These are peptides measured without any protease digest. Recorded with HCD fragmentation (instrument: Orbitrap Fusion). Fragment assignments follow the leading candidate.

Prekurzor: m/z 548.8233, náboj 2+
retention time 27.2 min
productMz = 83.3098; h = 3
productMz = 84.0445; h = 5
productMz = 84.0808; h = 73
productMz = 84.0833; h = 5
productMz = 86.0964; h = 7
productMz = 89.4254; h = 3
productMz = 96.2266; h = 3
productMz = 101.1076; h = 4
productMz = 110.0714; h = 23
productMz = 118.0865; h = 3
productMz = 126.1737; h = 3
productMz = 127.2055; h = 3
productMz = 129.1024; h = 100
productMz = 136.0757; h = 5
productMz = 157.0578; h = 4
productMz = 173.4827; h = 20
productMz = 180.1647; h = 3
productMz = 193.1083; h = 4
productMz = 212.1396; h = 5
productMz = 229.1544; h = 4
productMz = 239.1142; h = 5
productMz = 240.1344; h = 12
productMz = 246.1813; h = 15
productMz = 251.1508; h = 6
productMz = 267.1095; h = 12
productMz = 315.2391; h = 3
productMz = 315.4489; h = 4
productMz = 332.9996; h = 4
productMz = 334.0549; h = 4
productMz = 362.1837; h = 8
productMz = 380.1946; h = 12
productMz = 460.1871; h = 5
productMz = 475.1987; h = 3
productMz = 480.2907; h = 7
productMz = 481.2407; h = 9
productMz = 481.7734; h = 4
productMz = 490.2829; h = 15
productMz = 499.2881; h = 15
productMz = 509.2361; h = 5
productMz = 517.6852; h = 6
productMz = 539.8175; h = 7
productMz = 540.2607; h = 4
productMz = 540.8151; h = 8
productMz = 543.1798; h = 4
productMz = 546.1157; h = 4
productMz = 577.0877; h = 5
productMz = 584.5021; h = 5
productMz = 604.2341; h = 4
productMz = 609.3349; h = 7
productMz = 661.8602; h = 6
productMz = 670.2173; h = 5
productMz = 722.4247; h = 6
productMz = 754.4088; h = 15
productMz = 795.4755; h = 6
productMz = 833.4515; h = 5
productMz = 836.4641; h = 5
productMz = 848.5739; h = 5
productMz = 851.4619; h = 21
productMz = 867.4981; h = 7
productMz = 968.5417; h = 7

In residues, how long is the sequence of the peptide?
A total of 9 residues.

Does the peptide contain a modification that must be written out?
No, there is none to report.

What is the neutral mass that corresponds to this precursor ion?
The expression (m/z − 1.00728) × 2 evaluates to 1095.632 Da.

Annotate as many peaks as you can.
y1 +V (118.0865), y2 +K (246.1813), y6 (754.4088), y7 +I (867.4981), y8 +T (968.5417), b4 (480.2907), b5 +E (609.3349), b6 +L (722.4247), b7 +E (851.4619), b8 2+ +K (490.2829), y2-NH3 (229.1544), b2-H2O (212.1396), b7-H2O (833.4515), b8-NH3 2+ (481.7734), a1 (101.1076), a3 (315.2391), precursor-H2O 2+ (539.8175), int IHE-H2O (362.1837), int IHE (380.1946), int TIHE (481.2407), int HELE (509.2361), imm E-H2O (84.0445), imm K-NH3 (84.0808), imm L/I (86.0964), imm H (110.0714)

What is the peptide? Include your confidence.
1. KTIHELEKV (high, 99%)

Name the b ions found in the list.
b4, b5, b6, b7 and b8.

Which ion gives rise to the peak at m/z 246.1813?
m/z: 246.1813 | Ion: y2 | Description: the last 2 residues (KV), charge 1+